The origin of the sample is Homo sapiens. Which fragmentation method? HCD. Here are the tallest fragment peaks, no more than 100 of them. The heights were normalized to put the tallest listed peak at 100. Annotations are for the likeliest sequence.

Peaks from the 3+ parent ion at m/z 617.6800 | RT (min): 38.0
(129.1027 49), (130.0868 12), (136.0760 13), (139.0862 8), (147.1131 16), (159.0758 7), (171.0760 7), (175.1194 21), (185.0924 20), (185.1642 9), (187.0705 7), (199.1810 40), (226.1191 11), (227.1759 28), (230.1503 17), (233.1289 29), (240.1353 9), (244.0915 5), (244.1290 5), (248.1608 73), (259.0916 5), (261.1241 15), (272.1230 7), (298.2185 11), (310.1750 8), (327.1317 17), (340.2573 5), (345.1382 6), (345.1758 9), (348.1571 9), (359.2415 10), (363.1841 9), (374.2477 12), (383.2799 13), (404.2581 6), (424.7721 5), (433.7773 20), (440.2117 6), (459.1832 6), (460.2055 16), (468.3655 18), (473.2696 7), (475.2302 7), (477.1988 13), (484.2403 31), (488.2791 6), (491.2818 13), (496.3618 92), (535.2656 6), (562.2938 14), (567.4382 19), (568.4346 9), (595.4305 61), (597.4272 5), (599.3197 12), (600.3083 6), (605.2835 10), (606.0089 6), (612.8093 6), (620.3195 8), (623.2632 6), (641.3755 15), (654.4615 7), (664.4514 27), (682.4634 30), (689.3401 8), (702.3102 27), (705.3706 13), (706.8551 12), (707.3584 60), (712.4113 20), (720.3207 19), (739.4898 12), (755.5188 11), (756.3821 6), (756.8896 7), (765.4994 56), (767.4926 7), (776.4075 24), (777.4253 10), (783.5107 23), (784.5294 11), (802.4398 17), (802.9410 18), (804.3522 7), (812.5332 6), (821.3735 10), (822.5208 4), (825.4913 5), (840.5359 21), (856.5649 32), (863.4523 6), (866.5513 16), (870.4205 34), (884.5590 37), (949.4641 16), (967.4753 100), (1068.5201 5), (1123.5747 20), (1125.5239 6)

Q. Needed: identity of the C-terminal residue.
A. Lysine (K).

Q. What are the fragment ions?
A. 147.1131 -> y1+; 248.1608 -> y2+; 363.1841 -> y3+; 491.2818 -> y4+; 707.3584 -> y6+; 870.4205 -> y7+; 967.4753 -> y8+; 484.2403 -> y8++; 1068.5201 -> y9+; 383.2799 -> b3+; 496.3618 -> b4+; 595.4305 -> b5+; 298.2185 -> b5++; 682.4634 -> b6+; 783.5107 -> b7+; 884.5590 -> b8+; 802.4398 -> b14++; 129.1027 -> y1-H2O+; 130.0868 -> y1-NH3+; 230.1503 -> y2-H2O+; 345.1758 -> y3-H2O+; 473.2696 -> y4-H2O+; 949.4641 -> y8-H2O+; 664.4514 -> b6-H2O+; 765.4994 -> b7-H2O+; 866.5513 -> b8-H2O+; 433.7773 -> b8-H2O++; 468.3655 -> a4+; 567.4382 -> a5+; 755.5188 -> a7+; 856.5649 -> a8+; 199.1810 -> LL-CO internal; 227.1759 -> LL internal; 233.1289 -> PY-CO internal; 244.1290 -> KD internal; 261.1241 -> PY internal; 340.2573 -> LLI internal; 348.1571 -> PYS internal; 460.2055 -> SEKD internal; 477.1988 -> PYSE internal; 720.3207 -> PYSEKD internal; 136.0760 -> imm. Y; 802.9410 -> b14++ isotope

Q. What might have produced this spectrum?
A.
- RLLIVSTTPYSEKDTK, high, 99%

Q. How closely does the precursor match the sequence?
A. The calculated m/z is 617.6789, so the error is +1.7 ppm.

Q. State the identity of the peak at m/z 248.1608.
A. m/z 248.1608 is labelled y2+, which refers to the last 2 residues (TK), charge 1+.

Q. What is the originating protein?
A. RuvB-like 2 (RUVBL2, Q9Y230), residues 353 to 368.

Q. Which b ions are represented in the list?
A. b3, b4, b5, b6, b7, b8 and b14.